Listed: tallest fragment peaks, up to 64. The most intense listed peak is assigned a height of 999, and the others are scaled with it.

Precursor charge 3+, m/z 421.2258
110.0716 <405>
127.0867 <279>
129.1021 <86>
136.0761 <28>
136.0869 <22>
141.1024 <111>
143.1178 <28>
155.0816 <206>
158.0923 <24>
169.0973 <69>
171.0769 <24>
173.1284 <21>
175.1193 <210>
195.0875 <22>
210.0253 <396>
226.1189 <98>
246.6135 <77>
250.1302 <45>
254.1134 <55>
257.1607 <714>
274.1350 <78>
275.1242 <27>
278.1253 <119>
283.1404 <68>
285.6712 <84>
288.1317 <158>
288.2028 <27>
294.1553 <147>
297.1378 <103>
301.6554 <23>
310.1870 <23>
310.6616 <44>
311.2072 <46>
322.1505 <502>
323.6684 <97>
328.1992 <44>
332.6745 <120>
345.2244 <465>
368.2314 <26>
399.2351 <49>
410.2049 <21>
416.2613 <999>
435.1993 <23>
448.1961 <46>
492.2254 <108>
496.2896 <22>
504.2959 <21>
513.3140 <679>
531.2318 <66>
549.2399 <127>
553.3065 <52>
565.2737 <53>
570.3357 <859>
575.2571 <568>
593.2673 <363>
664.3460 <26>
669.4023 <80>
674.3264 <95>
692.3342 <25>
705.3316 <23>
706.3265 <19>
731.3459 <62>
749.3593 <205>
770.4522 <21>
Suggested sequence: (ac)-TGHPGTVGPAGIR, confident, 99%
Molecular formula: C54H88N18O17; Precursor error: -1.5 ppm; Explained intensity: 77%; Bonds covered: 9 of 12; Protein match: Collagen alpha-2(I) chain (COL1A2, P08123); Residues: 1068-1080
Peaks accounted for:
110.0716 <405> imm H
127.0867 <279> int. PG-CO
129.1021 <86> unknown
136.0761 <28> unknown
136.0869 <22> unknown
141.1024 <111> int. PA-CO
143.1178 <28> unknown
155.0816 <206> int. PG
158.0923 <24> y1-NH3
169.0973 <69> int. PA
171.0769 <24> unknown
173.1284 <21> unknown
175.1193 <210> y1
195.0875 <22> int. GH
210.0253 <396> unknown
226.1189 <98> int. GPA
246.6135 <77> b5++
250.1302 <45> unknown
254.1134 <55> unknown
257.1607 <714> y5++
274.1350 <78> unknown
275.1242 <27> unknown
278.1253 <119> unknown
283.1404 <68> int. GPAG
285.6712 <84> y6++
288.1317 <158> b6-H2O++
288.2028 <27> y2
294.1553 <147> unknown
297.1378 <103> b6++
301.6554 <23> unknown
310.1870 <23> unknown
310.6616 <44> unknown
311.2072 <46> unknown
322.1505 <502> unknown
323.6684 <97> unknown
328.1992 <44> y3-NH3
332.6745 <120> unknown
345.2244 <465> y3
368.2314 <26> unknown
399.2351 <49> y4-NH3
410.2049 <21> unknown
416.2613 <999> y4
435.1993 <23> b4
448.1961 <46> unknown
492.2254 <108> b5
496.2896 <22> y5-NH3
504.2959 <21> unknown
513.3140 <679> y5
531.2318 <66> unknown
549.2399 <127> unknown
553.3065 <52> y6-NH3
565.2737 <53> a6
570.3357 <859> y6
575.2571 <568> b6-H2O
593.2673 <363> b6
664.3460 <26> a7
669.4023 <80> y7
674.3264 <95> b7-H2O
692.3342 <25> b7
705.3316 <23> unknown
706.3265 <19> unknown
731.3459 <62> b8-H2O
749.3593 <205> b8
770.4522 <21> y8

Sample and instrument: This sample is of Homo sapiens origin. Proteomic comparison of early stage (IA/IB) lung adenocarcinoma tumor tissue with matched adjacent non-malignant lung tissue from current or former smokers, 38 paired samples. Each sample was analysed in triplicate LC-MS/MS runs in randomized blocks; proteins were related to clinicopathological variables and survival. Sample details: material: lung tissue; clinical group: adjacent non-malignant lung tissue; method: nanoLC-MS/MS, Q Exactive Plus, data-dependent, label-free. enzyme=trypsin. The technique used to fragment the peptides was HCD.